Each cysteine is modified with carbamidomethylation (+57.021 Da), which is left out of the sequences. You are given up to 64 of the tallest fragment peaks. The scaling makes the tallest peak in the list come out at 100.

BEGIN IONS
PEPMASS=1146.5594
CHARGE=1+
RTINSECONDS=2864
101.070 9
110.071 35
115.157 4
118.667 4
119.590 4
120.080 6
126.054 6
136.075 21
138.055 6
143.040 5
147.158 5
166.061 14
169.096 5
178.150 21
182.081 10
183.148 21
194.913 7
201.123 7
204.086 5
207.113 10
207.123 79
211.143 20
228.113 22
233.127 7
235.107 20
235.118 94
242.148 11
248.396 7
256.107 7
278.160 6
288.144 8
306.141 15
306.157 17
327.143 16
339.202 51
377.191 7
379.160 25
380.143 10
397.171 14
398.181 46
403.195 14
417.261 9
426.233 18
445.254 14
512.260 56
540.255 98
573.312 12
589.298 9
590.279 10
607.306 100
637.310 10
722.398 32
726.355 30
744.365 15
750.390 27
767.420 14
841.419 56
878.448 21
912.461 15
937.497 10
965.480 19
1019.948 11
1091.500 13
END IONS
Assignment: YAAPHPLQSY
Chance of being right: 99%
Elemental formula: C54H75N13O15; Precursor error: +1.4 ppm; Neutral mass: 1145.552 Da
Ions assigned: 607.306 is y5 | 540.255 is b5 | 235.118 is internal PH | 207.123 is internal PH-CO | 512.260 is a5 | 841.419 is y7 | 339.202 is internal PLQ | 110.071 is immonium H | 722.398 is a7 | 726.355 is y6-H2O | 750.390 is b7 | 379.160 is y3-H2O | 183.148 is internal PL-CO | 878.448 is b8 | 136.075 is immonium Y | 235.107 is b2 | 211.143 is internal PL | 965.480 is b9 | 426.233 is internal PLQS | 306.157 is internal APH | 744.365 is y6 | 306.141 is b3 | 912.461 is y8 | 403.195 is b4 | 397.171 is y3 | 445.254 is internal PHPL | 573.312 is internal PHPLQ | 242.148 is internal LQ | 207.113 is a2 | 182.081 is y1 | 590.279 is y5-NH3 | 637.310 is b6 | 589.298 is y5-H2O | 101.070 is immonium Q | 377.191 is internal AAPH | 169.096 is internal AP

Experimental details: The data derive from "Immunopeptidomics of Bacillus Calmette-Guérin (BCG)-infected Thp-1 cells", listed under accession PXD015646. Recorded for this sample: organism: Homo sapiens infected with Mycobacterium bovis BCG; strain: THP-1; material: macrophage-like cells (PMA-differentiated); treatment: infection with BCG-GFP; extract: HLA class I-bound peptides (W6/32 immunoprecipitation); fraction: pooled odd HPLC fractions. These peptides were analyzed without prior protease digestion. The instrument in this experiment was Orbitrap Fusion Lumos.